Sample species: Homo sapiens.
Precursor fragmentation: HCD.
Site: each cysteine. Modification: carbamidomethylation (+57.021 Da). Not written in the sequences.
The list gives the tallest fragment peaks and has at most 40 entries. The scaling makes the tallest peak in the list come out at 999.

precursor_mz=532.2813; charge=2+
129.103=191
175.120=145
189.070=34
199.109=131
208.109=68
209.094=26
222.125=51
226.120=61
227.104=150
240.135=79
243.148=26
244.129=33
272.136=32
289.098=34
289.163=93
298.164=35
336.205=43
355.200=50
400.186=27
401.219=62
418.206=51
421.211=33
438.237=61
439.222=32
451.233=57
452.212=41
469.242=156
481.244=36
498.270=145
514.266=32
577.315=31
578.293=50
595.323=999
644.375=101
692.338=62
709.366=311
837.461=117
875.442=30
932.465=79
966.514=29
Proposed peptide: PEKNPPPER
Probability: 99%
Calculated mass: 1062.5458 Da; Mass error: +2.1 ppm; Observed mass: 1062.548 Da; Residues the ladder does not order: P7-E8
Peak assignments: 175.120: y1, 199.109: a2, 209.094: b2-H2O, 226.120: b4-H2O++, 227.104: b2, 243.148: internal KN, 289.163: y5-H2O++, 298.164: y5++, 355.200: b3, 401.219: y3, 421.211: internal PPPE, 451.233: b4-H2O, 452.212: b4-NH3, 469.242: b4, 481.244: y4-NH3, 498.270: y4, 577.315: y5-H2O, 578.293: y5-NH3, 595.323: y5, 692.338: y6-NH3, 709.366: y6, 837.461: y7, 966.514: y8